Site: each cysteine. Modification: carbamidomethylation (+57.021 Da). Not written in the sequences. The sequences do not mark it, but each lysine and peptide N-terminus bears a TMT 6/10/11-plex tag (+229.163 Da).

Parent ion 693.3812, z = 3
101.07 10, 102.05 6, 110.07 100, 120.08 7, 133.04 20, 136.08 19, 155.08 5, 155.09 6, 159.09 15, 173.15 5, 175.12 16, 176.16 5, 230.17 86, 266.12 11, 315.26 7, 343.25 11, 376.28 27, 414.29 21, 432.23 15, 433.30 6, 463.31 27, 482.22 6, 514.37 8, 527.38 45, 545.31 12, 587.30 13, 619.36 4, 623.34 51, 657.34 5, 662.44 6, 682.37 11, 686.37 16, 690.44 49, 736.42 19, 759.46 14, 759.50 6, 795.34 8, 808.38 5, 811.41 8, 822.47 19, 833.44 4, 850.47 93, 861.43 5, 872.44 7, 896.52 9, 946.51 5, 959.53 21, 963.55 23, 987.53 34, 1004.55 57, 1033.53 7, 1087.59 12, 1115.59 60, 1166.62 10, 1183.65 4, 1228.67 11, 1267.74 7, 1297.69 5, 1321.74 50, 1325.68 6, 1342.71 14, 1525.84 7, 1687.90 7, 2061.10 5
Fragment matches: immonium Q at 101.07; immonium H at 110.07; immonium C(cam) at 133.04; immonium Y at 136.08; intact tag at 230.17; HQ internal at 266.12; a1 at 315.26; b1 at 343.25; y1 at 376.28; b2 at 414.29; y2 at 463.31; b3 at 527.38; y3 at 623.34; a4 at 662.44; b4 at 690.44; y4 at 736.42; a5 at 822.47; y5-NH3 at 833.44; b5 at 850.47; a6 at 959.53; y6 at 963.55; b6 at 987.53; a7 at 1087.59; b7 at 1115.59; b8 at 1228.67; b9-NH3 at 1325.68; b9 at 1342.71
Best candidate: IALYCHQLNICSK
Certainty: 0.99
Modified residues: only the fixed ones; Calculated monoisotopic mass: 2077.1218 Da; Mass error: -0.0 ppm; Intensity explained: 68%; Backbone bonds with an ion: 12 of 12

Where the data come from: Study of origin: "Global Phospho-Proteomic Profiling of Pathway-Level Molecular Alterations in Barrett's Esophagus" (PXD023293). This one is from Homo sapiens. Sample conditions: material: esophageal biopsy; multiplexed: Barrett's esophagus, paired adjacent normal and non-Barrett's control biopsies. The protease here was trypsin. Data acquired on Q Exactive HF-X. The peak lists were processed by MaxQuant, which moves fragments of known charge to their 1+ m/z.